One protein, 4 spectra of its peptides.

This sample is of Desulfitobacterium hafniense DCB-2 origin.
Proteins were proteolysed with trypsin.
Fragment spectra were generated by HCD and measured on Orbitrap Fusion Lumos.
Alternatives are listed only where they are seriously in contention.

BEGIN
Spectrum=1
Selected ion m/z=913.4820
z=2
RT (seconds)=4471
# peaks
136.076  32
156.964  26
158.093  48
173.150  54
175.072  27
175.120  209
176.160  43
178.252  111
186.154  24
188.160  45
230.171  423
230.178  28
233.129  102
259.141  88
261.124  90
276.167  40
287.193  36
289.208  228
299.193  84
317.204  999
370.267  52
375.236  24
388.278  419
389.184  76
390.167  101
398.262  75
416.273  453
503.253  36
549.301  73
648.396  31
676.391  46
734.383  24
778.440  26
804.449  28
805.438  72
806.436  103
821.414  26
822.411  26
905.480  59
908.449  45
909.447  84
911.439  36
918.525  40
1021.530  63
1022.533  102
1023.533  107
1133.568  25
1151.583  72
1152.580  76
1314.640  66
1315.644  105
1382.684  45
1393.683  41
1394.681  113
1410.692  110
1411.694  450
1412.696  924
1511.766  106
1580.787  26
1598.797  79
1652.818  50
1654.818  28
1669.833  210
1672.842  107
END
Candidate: [+229.1629]-SVPYQ[+0.9840]LSSGQSSVTR
Assignment confidence: confident
Marked peaks: imm Y (136.08); y1-NH3 (158.09); int. SS (175.07); y1 (175.12); intact tag (230.17); int. PY-CO (233.13); y2-NH3 (259.14); int. PY (261.12); y2 (276.17); a1 (289.21); b1 (317.20); y3 (375.24); a2 (388.28); int. PYQ[+0.9840] (390.17); b2-H2O (398.26); b2 (416.27); int. PYQ[+0.9840]L (503.25); y5 (549.30); a4 (648.40); b4 (676.39); y7 (734.38); b5 (805.44); y8 (821.41); y8 iso1 (822.41); y9 (908.45); b6 (918.53); y10 (1021.53); y13 (1410.69)

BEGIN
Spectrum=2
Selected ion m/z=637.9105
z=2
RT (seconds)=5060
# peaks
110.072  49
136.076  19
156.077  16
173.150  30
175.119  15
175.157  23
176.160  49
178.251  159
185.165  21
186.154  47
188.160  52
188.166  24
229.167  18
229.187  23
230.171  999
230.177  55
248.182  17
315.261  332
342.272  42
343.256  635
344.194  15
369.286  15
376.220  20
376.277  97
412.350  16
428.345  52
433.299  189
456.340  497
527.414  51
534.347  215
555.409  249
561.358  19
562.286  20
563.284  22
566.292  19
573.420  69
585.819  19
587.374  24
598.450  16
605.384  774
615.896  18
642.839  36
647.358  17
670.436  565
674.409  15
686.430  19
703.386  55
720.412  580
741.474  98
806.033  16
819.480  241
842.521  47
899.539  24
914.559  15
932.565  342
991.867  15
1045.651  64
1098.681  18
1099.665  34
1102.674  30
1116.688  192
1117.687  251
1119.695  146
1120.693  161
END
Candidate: [+229.1629]-ILVN[+0.9840]ATGK[+229.1629]
Assignment confidence: confident
Marked peaks: intact tag (230.17); a1 (315.26); b1 (343.26); y1 (376.28); a2 (428.35); y2 (433.30); b2 (456.34); a3 (527.41); y3 (534.35); b3 (555.41); y4-H2O (587.37); y4 (605.38); b4 (670.44); y5-NH3 (703.39); y5 (720.41); b5 (741.47); y6 (819.48); b6 (842.52); b7 (899.54); y7-H2O (914.56); y7 (932.57)

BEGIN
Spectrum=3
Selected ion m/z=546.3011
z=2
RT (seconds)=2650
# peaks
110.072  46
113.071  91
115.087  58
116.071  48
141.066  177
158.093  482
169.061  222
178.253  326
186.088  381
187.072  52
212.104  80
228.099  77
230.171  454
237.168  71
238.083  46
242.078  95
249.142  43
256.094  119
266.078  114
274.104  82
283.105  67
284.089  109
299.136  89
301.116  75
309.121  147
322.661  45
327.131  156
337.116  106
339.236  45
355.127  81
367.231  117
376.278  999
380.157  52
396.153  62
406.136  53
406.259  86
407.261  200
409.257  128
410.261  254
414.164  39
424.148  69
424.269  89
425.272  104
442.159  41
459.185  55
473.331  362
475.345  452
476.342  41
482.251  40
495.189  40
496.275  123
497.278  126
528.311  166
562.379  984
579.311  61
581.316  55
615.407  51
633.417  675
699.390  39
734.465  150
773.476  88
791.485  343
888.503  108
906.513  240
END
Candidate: NADGTASVK[+229.1629]
Assignment confidence: confident
Marked peaks: a2 (158.09); b2-NH3 (169.06); b2 (186.09); int. AD (187.07); intact tag (230.17); int. DGT-H2O (256.09); int. DGT (274.10); b3-H2O (283.11); b3-NH3 (284.09); b3 (301.12); y1 (376.28); b5-NH3 (442.16); b5 (459.19); y2 (475.35); y3 (562.38); y4-H2O (615.41); y4 (633.42); y5 (734.47); y6-H2O (773.48); y6 (791.49); y7-H2O (888.50); y7 (906.51)

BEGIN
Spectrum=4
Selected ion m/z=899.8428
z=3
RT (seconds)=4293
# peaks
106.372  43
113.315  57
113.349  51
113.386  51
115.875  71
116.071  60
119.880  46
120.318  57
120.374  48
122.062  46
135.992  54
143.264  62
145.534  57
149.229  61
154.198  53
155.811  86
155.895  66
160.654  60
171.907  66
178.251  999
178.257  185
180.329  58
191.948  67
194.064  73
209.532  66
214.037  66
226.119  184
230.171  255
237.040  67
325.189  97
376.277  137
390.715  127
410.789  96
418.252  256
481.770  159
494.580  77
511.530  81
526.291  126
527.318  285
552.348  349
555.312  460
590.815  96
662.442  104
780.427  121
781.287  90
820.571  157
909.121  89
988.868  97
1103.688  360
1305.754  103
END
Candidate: [+229.1629]-TSHPQVTAELVSDPADSK[+229.1629]K[+229.1629]
Assignment confidence: confident
Marked peaks: int. PQ (226.12); intact tag (230.17); int. PQV (325.19); y1 (376.28); b5++ (390.72); y3++ (410.79); b2 (418.25); b7-H2O++ (481.77); b8++ (526.29); a3 (527.32); y6++ (552.35); b3 (555.31); b9++ (590.82); b5 (780.43); y3 (820.57); y6 (1103.69); y8 (1305.75)

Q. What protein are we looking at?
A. Putative cell wall binding repeat 2-containing protein (Dhaf_4483, B8FWI6).

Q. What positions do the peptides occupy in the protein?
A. TSHPQVTAELVSDPADSKK (566-584), NADGTASVK (680-688), SVPYQLSSGQSSVTR (689-703), ILVNATGK (794-801).

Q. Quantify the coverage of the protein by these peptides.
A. 51 out of 1135 residues (4%).